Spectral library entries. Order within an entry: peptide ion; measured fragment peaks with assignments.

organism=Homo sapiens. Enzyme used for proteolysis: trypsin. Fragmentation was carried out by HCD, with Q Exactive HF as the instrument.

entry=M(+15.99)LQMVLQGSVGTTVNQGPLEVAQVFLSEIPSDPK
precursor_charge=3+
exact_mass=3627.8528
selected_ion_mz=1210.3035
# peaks
175.119;7%,
183.149;6%,
216.098;7%,
226.155;6% = y2-H2O,
244.166;50% = y2,
260.197;7%,
261.126;5% = b2,
285.120;5%,
287.136;10%,
300.120;10% = PSD internal,
340.191;7%,
341.183;6% = y3-H2O,
356.157;7%,
359.265;5%,
386.206;8% = LQGS internal,
389.187;14% = b3,
430.303;14%,
437.212;6%,
455.226;9%,
520.226;13% = b4,
526.262;7%,
543.279;100% = y5,
543.381;8%,
614.426;8%,
619.295;23% = b5,
656.363;17% = y6,
715.475;11%,
732.381;14% = b6,
785.404;9% = y7,
828.555;10%,
844.416;7%,
860.442;13% = b7,
872.438;26% = y8,
888.490;5%,
889.434;7%,
917.458;9% = b8,
985.521;13% = y9,
986.492;9% = b9-H2O,
1004.496;8% = b9,
1042.699;9%,
1085.554;19% = b10-H2O,
1103.571;7% = b10,
1132.591;31% = y10,
1160.576;7% = b11,
1171.739;14%,
1231.655;14% = y11,
1261.618;6% = b12,
1359.719;10% = y12,
1430.750;20% = y13,
1443.730;7% = b14-H2O,
1452.877;9%,
1529.831;11% = y14,
1539.906;22%,
1702.976;14%,
1703.953;14%,
1817.978;7%,
1868.987;5% = y17,
1875.028;24%,
1876.007;24%,
1876.980;9%,
1926.014;5% = y18,
1946.075;11%,
1947.048;11%,
2033.099;9%
Conf.: 90%